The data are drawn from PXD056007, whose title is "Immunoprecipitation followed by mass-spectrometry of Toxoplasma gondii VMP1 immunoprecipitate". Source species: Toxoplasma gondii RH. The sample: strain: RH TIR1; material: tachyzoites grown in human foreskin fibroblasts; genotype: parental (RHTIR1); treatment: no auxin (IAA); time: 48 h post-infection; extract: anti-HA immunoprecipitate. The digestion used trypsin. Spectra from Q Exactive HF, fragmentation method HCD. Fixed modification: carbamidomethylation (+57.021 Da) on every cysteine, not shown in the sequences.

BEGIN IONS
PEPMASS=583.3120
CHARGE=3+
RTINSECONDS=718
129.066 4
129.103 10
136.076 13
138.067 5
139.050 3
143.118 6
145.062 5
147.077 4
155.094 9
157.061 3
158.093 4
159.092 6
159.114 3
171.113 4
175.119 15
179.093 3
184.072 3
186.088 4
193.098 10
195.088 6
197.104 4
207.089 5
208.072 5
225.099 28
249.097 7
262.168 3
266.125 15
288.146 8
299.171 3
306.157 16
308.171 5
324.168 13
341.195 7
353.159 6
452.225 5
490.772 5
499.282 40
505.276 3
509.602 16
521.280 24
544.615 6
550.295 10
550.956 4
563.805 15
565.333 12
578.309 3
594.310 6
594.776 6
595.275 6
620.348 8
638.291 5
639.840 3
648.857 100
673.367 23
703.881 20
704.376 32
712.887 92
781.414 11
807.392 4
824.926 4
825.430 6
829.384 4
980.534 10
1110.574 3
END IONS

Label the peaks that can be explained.
648.857 [y13^2] | 712.887 [y14^2] | 499.282 [y10^2] | 704.376 [y14-NH3^2] | 225.099 [internal SH] | 521.280 [y15^3] | 673.367 [y7] | 703.881 [y14-H2O^2] | 306.157 [b3-H2O] | 563.805 [y11^2] | 266.125 [internal HQ] | 175.119 [y1] | 324.168 [b3] | 781.414 [y15^2] | 980.534 [y10-NH3] | 620.348 [y12^2] | 353.159 [internal SHQ] | 143.118 [internal GI-CO] | 825.430 [y16^2+i] | 490.772 [y10-NH3^2] | 452.225 [b4] | 207.089 [internal SH-H2O] | 824.926 [y16^2] | 171.113 [internal GI] | 186.088 [internal QG] | 158.093 [y1-NH3] | 129.066 [internal AG] | 197.104 [internal SH-CO] | 299.171 [internal QGI] | 505.276 [y5] | 578.309 [b11-NH3^2] | 159.114 [a2]

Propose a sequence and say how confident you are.
VSHQGIEPARPAGVSSR (99%)